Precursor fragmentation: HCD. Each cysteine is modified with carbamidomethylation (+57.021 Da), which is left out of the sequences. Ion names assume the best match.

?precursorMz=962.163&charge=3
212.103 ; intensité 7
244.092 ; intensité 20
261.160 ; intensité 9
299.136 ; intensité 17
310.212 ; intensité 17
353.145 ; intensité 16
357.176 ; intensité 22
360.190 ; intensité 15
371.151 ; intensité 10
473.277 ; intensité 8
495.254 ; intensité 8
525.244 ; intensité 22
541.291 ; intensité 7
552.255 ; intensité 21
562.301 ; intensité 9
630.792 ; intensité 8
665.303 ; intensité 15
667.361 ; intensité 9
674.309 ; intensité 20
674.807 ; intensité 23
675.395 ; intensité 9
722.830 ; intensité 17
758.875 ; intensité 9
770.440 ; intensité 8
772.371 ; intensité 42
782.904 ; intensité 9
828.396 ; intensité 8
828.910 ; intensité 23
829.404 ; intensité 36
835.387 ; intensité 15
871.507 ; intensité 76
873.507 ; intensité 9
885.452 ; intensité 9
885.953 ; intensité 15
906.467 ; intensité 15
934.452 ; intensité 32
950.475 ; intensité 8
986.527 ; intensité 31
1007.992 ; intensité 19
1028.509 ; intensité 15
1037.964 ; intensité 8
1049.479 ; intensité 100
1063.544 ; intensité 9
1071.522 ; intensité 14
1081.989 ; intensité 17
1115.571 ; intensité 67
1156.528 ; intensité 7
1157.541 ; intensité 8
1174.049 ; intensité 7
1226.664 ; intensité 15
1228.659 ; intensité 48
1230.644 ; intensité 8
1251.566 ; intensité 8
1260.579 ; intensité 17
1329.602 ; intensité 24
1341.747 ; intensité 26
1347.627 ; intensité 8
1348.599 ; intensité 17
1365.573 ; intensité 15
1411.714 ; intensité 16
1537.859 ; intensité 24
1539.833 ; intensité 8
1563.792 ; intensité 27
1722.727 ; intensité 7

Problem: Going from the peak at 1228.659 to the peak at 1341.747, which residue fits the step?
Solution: The spacing comes out at 113.088. That corresponds to leucine or isoleucine (L/I), residue mass 113.084.

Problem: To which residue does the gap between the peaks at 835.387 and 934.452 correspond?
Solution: The spacing comes out at 99.065. That corresponds to valine (V), residue mass 99.068.

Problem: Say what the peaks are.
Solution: 212.103 is internal PN, 299.136 is internal PNS, 310.212 is internal PVL, 495.254 is internal PNSPV, 525.244 is b8^2, 552.255 is b4, 562.301 is y5, 630.792 is b10^2, 665.303 is b11-H2O^2, 674.309 is b11^2, 674.807 is b11^2 M+1, 722.830 is b12^2, 772.371 is b13^2, 828.910 is b14^2, 835.387 is b6, 871.507 is y8, 885.452 is b15^2, 885.953 is b15^2 M+1, 934.452 is b7, 986.527 is y9, 1049.479 is b8, 1115.571 is y10, 1228.659 is y11, 1260.579 is b10, 1329.602 is b11-H2O, 1341.747 is y12, 1537.859 is y14

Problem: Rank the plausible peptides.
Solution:
1. HREEPWVDPNSPVLLEDPVLCALAK | 99%

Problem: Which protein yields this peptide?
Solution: Aldo-keto reductase family 1 member C1 (AKR1C1, Q04828), residues 222 to 246 (other genes whose proteins hold it: 1).

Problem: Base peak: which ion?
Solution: m/z 1049.479 represents b8, namely the first 8 residues (HREEPWVD), charge 1+.

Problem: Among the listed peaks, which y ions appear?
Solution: y5, y8, y9, y10, y11, y12 and y14.